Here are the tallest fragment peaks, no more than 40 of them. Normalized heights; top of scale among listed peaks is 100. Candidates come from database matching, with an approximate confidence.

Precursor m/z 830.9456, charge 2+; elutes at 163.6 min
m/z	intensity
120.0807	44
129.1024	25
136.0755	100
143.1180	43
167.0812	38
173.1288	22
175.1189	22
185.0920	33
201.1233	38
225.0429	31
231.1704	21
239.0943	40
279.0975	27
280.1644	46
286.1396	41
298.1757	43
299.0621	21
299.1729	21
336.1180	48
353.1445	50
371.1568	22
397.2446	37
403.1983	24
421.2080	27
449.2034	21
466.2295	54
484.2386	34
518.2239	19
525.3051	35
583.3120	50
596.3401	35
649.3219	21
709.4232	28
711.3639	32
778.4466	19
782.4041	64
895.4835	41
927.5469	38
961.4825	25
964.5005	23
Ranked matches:
#1 ADPSIVQALSLYDGLV (prob. 90%)
Modified residues: none | Chemical formula: C75H121N17O25 | Calculated mass: 1659.8720 Da | Precursor mass error: +2.8 ppm | Backbone bonds with an ion: 7 of 15 | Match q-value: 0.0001 | Precursor neutral mass: 1659.877 Da | Order taken from the database: A1-S4, S10-G14, L15-V16
Annotated peaks: 136.0755 (imm(Y)); 231.1704 (y2); 280.1644 (int. PSI-H2O); 286.1396 (int. DGL); 298.1757 (int. PSI); 299.1729 (int. VQA); 336.1180 (int. YDG); 353.1445 (b4-H2O); 371.1568 (b4); 397.2446 (int. PSIV); 449.2034 (int. LYDG); 466.2295 (b5-H2O); 484.2386 (b5); 525.3051 (int. PSIVQ); 583.3120 (b6); 596.3401 (int. PSIVQA); 711.3639 (b7); 782.4041 (b8); 895.4835 (b9); 964.5005 (b10-H2O)

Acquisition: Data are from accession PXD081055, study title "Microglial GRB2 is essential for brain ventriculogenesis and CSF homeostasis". This sample is of Mus musculus origin. Sample details: material: whole brain; genotype: microglia-specific Grb2 knockout (Cx3cr1-Cre Grb2 fl/fl); health: hydrocephalus. Protein cleavage by trypsin. Instrument used: Q Exactive Plus. Fragmentation used: HCD.